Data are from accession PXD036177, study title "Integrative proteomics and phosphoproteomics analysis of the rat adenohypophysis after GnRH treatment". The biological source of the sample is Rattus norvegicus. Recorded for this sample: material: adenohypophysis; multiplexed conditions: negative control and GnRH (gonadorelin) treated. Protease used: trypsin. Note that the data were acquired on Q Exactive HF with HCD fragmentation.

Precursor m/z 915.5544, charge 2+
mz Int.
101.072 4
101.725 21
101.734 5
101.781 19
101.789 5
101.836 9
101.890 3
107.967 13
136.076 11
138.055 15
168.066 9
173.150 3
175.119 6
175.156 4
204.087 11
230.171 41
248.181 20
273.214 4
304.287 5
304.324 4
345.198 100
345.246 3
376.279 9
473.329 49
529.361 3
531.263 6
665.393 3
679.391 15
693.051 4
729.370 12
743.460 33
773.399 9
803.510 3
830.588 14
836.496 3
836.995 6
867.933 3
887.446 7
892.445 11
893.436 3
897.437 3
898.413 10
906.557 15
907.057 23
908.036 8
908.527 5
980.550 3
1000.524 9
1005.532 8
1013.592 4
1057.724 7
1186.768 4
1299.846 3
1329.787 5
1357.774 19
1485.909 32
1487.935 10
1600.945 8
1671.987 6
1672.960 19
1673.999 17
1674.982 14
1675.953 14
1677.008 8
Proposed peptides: {"[TMT6plex]-N[Deamidated]GELENIK[TMT6plex]PK[TMT6plex]": 0.99}
Modified residues: a TMT 6/10/11-plex tag on the N-terminus, deamidation on N1, a TMT 6/10/11-plex tag on K8 and a TMT 6/10/11-plex tag on K10 | Elemental formula: C73[13C]12H143N16[15N]3O24 | Monoisotopic mass: 1829.0867 Da | Explained intensity: 53% | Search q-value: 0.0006 | Protein match: Platelet-activating factor acetylhydrolase IB subunit alpha2 (Pafah1b2, O35264) | Residues: 87-96 | Measured neutral mass: 1829.094 Da
Identified fragments: y1 at 376.279, y2 at 473.329, y3 at 830.588, y5 at 1057.724, y5(2+) at 529.361, y6 at 1186.768, y7 at 1299.846, y9 at 1485.909, y9(2+) at 743.460, b1 at 345.198, b3 at 531.263, b5 at 773.399, b6 at 887.446, b7 at 1000.524, b8 at 1357.774, b8(2+) at 679.391, a8 at 1329.787, precursor-H2O(2+) at 906.557, cleaved tag at 230.171, precursor-H2O(2+)+i at 907.057